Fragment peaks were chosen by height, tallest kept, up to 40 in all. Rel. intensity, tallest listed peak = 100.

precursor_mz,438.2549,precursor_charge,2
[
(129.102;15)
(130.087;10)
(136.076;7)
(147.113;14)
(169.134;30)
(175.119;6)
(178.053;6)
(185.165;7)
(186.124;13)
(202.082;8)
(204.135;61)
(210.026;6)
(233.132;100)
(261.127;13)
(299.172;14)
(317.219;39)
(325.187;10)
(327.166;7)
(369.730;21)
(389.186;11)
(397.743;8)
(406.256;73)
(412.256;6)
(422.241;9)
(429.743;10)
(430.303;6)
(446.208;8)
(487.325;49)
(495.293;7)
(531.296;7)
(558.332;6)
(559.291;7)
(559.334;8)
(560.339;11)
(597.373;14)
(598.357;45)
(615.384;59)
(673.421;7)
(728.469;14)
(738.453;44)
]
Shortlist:
  M[Oxidation]IQGIIGK	0.99
Formula: C38H70N10O11S
Monoisotopic mass: 874.4946 Da
Backbone bonds with an ion: 7 of 7
Organism: Dehalococcoides mccartyi
Neutral mass: 874.495 Da
Ions assigned: 233.132 is a2+ | 406.256 is precursor-CH4SO++ | 204.135 is y2+ | 615.384 is y6+ | 487.325 is y5+ | 598.357 is y6-NH3+ | 317.219 is y3+ | 129.102 is y1-H2O+ | 728.469 is y7+ | 299.172 is int. IQG | 147.113 is y1+ | 186.124 is y2-H2O+ | 261.127 is b2+ | 389.186 is b3+ | 429.743 is precursor-NH3++ | 325.187 is b3-CH4SO+ | 130.087 is y1-NH3+ | 446.208 is b4+ | 495.293 is b5-CH4SO+ | 531.296 is a5+ | 559.291 is b5+ | 412.256 is int. IQGI | 430.303 is y4+

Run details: Species sampled: Dehalococcoides mccartyi CBDB1. The study examines how the proteome and the lysine acetylome of the organohalide-respiring bacterium Dehalococcoides mccartyi strain CBDB1 change across growth phases when it grows on 1,2,3-trichlorobenzene. Triplicate cultures were harvested in exponential and stationary phase. A second experiment also covered the inoculum and a control culture without electron acceptor, alongside transcript quantification of reductive dehalogenase genes. Conditions of this sample: strain: CBDB1; material: cells; medium: carbonate-buffered synthetic medium with acetate, hydrogen and 1,2,3-trichlorobenzene. The protein sample was treated with trypsin for digestion.